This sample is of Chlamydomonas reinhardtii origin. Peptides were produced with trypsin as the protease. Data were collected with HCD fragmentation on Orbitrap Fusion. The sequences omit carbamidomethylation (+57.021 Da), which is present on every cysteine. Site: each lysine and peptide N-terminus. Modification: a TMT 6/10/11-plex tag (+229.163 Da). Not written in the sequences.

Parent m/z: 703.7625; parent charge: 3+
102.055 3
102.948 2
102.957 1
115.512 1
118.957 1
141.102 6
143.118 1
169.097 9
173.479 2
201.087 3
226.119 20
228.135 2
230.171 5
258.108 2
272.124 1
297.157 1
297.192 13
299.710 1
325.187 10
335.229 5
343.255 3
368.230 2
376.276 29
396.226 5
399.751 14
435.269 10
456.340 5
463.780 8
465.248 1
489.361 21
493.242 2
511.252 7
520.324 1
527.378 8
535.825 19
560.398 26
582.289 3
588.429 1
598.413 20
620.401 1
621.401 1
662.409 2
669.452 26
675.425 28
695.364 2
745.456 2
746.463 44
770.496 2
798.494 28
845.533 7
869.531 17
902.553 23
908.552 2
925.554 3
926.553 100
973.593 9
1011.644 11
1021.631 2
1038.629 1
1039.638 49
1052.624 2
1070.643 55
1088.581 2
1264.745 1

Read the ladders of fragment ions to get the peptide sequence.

The neutral mass of the precursor (m/z 703.7625, 3+) is 2108.266 Da.

The y-ion series, read from the C-terminus, with a start of 19.018 (water plus a proton):
y1 376.276: +357.258 = K(+229.16)
y2 489.361: +113.085 = L/I
y3 560.398: +71.037 = A
y4 675.425: +115.027 = D
y5 746.463: +71.038 = A
y6 845.533: +99.070 = V
y7 902.553: +57.020 = G
y8 973.593: +71.040 = A
y9 1070.643: +97.050 = P
The whole peptide (MH+) lies 1038.63 above the last y ion, matching an unresolved gap

b ions read from the N-terminal end; the starting point is a proton (1.007):
b1 343.255: +342.248 = L/I with the terminal +229.16
b2 456.340: +113.085 = L/I
b3 527.378: +71.038 = A
b4 598.413: +71.035 = A
b5 669.452: +71.039 = A
b6 798.494: +129.042 = E
b7 869.531: +71.037 = A
b8 926.553: +57.022 = G
b9 1039.638: +113.085 = L/I
b? 1264.745: +225.107 = maybe P + Q; order not shown

It matches LLAAAEAGLPAGVADALK, which is 2108.261 Da by calculation. These steps cannot tell L from I.

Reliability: high, 99%
Annotation: y(1) (376.276) | y(2) (489.361) | y(3) (560.398) | y(4) (675.425) | y(5) (746.463) | y(6) (845.533) | y(7) (902.553) | y(8) (973.593) | y(9) (1070.643) | y(9)^2+ (535.825) | b(1) (343.255) | b(2) (456.340) | b(3) (527.378) | b(4) (598.413) | b(5) (669.452) | b(6) (798.494) | b(7) (869.531) | b(8) (926.553) | b(9) (1039.638) | b(12) (1264.745) | y(9)-18 (1052.624) | b(9)-18 (1021.631) | a(6) (770.496) | a(9) (1011.644) | int. PA-28 (141.102) | int. PA (169.097) | int. AE (201.087) | int. PAG (226.119) | int. AGV (228.135) | int. EAG (258.108) | int. AAE (272.124) | int. PAGV (325.187) | int. PAGVA (396.226) | int. PAGVAD (511.252) | immonium E (102.055) | cleaved tag (230.171)